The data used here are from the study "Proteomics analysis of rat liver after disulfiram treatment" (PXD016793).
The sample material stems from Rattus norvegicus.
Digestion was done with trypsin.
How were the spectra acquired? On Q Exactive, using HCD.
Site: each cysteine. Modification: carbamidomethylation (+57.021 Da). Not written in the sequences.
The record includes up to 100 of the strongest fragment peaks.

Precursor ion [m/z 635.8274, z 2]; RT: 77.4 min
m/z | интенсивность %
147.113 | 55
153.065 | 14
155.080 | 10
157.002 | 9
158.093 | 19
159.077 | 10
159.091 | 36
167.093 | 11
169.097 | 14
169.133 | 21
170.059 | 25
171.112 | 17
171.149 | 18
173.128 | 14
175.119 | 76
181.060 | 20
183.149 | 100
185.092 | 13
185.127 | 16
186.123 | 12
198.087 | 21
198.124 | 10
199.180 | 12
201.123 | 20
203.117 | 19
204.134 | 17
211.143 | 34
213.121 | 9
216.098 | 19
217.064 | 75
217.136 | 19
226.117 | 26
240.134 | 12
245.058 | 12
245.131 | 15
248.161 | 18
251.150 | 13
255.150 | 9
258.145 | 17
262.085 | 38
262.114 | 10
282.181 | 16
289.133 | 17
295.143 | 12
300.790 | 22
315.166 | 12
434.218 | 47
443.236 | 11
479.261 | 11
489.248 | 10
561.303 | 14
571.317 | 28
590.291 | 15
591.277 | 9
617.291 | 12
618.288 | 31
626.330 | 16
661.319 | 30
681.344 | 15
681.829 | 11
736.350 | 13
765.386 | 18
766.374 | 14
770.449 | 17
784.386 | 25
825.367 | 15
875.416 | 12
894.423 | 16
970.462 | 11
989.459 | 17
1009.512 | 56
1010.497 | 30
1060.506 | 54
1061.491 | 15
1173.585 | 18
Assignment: PLANDVAEQWK - 0.99
PTMs: none
Elemental formula: C57H87N15O18
Monoisotopic mass: 1269.6354 Da
Precursor mass error: +3.9 ppm
Intensity explained: 26%
Fragment ions:
147.113: y1
590.291: y4
661.319: y5
875.416: y7
989.459: y8
1060.506: y9
1173.585: y10
211.143: b2
282.181: b3
681.344: b7
443.236: y3-H2O
183.149: a2
159.091: imm. W